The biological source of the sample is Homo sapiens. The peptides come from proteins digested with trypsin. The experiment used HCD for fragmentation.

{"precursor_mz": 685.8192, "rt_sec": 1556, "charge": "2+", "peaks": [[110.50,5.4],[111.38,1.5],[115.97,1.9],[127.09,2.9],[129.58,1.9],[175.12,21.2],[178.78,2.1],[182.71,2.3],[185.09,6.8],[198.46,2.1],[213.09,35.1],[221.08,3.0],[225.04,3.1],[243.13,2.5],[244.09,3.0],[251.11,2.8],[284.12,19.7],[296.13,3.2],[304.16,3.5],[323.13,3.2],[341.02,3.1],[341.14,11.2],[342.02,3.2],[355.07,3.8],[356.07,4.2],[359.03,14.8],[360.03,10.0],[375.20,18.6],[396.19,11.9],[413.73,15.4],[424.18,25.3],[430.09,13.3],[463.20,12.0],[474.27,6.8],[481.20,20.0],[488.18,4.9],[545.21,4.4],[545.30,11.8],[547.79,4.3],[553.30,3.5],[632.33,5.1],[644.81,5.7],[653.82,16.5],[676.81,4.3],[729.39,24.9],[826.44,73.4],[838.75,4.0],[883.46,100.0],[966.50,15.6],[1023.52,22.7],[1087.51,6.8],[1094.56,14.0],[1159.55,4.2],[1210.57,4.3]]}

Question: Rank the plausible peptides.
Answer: PDAGM[Oxidation]GPPSAVAER
Probability correct: 99%

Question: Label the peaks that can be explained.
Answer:
m/z 175.12: y1
m/z 304.16: y2
m/z 375.20: y3
m/z 474.27: y4
m/z 545.30: y5
m/z 632.33: y6
m/z 729.39: y7
m/z 826.44: y8
m/z 413.73: y8(2+)
m/z 883.46: y9
m/z 1087.51: y11
m/z 213.09: b2
m/z 284.12: b3
m/z 341.14: b4
m/z 488.18: b5
m/z 545.21: b6
m/z 966.50: y10-CH4SO
m/z 1023.52: y11-CH4SO
m/z 1094.56: y12-CH4SO
m/z 323.13: b4-H2O
m/z 424.18: b5-CH4SO
m/z 481.20: b6-CH4SO
m/z 185.09: a2
m/z 653.82: parent-CH4SO(2+)
m/z 676.81: parent-H2O(2+)
m/z 244.09: internal DAG

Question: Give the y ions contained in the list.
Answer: y1, y2, y3, y4, y5, y6, y7, y8, y9 and y11.

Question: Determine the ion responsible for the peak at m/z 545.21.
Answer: m/z 545.21: b6, the first 6 residues (PDAGMG), charge 1+.

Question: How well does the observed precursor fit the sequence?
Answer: The computed m/z is 685.8221; the error is therefore -4.2 ppm.

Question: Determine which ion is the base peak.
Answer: m/z 883.46 is due to y9, that is, the last 9 residues (GPPSAVAER), charge 1+.